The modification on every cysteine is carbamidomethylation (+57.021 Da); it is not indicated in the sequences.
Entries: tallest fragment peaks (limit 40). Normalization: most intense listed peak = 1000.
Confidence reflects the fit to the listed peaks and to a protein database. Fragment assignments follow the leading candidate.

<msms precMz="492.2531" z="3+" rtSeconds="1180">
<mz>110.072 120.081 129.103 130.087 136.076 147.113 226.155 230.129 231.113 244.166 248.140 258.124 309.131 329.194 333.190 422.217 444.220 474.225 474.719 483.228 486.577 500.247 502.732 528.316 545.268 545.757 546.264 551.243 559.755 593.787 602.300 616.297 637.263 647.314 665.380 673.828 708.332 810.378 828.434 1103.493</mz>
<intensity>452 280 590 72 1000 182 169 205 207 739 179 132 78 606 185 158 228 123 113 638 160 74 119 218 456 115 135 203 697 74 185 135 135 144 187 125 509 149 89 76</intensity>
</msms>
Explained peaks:
147.113 → y1
244.166 → y2
528.316 → y5
665.380 → y6
333.190 → y6^2+
828.434 → y7
673.828 → y12^2+
500.247 → b5
647.314 → b6
810.378 → b7
474.225 → b8^2+
502.732 → b9^2+
559.755 → b10^2+
616.297 → b11^2+
129.103 → y1-H2O
130.087 → y1-NH3
226.155 → y2-H2O
551.243 → b10-NH3^2+
486.577 → prec-NH3^3+
309.131 → HGN internal
422.217 → HGNI internal
110.072 → imm(H)
120.081 → imm(F)
136.076 → imm(Y)
474.719 → b8^2+ 13C
Suggested sequence: KGQDAFYHGNIPK (confident, 99%)
PTMs: none
Elemental formula: C67H99N19O19
Calculated monoisotopic mass: 1473.7365 Da
Error: +0.7 ppm
Share of listed intensity explained: 62%
Protein: Glutathione hydrolase proenzyme (ggt, A0A6L9JMZ4)
Location: 221-233
Precursor neutral mass: 1473.737 Da
Residues whose order the peaks leave open: G2-A5
Probably mixed in: QFYTDGPR/2 at m/z 492.23, with y3 329.194, y4 444.220, y5 545.268, y6 708.332

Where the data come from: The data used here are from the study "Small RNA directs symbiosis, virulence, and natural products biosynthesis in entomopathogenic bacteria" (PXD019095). This sample is of Photorhabdus laumondii origin. Proteins were digested with trypsin. Mass spectrometer used: Q Exactive.